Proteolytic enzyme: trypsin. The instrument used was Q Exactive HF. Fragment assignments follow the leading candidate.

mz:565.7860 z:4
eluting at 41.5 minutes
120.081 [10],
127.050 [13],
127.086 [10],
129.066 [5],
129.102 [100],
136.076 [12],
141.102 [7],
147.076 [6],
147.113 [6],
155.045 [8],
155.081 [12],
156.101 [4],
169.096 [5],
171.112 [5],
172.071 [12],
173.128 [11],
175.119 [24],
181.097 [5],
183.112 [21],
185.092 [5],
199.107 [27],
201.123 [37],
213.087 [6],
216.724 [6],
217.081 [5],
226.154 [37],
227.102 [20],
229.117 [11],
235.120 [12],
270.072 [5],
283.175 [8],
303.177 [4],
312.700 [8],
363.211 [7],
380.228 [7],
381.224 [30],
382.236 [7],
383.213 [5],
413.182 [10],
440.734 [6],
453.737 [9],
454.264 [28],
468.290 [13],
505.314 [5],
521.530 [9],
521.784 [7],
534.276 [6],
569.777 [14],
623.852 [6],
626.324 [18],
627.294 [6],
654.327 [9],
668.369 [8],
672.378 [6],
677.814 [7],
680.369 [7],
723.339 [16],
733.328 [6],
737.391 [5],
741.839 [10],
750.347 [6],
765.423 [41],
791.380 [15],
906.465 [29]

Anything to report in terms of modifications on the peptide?
The answer is no.

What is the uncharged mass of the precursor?
Subtract 1.00728 from the m/z and multiply the result by 4: 2259.115 Da.

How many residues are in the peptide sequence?
Length: 20 residues.

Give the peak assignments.
175.119 = y1 +R | 440.734 = y7++ | 569.777 = y9++ +EE | 627.294 = y10++ +D | 677.814 = y11++ +T | 741.839 = y12++ +Q | 791.380 = y13++ +V | 654.327 = y17+++ | 229.117 = b2 +EV | 534.276 = y4-NH3 | 750.347 = y6-NH3 | 733.328 = y12-NH3++ | 201.123 = a2 | 283.175 = int(GPK) | 380.228 = int(PGPK) | 136.076 = imm. Y

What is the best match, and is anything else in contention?
EVAPGPKVQTDEELSEYGRR
Match confidence: 99%

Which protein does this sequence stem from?
Choline oxidase (ALT_9359, A0AAN4PVD7, Aspergillus lentulus), residues 442 to 461; number of other genes with the same peptide: 2.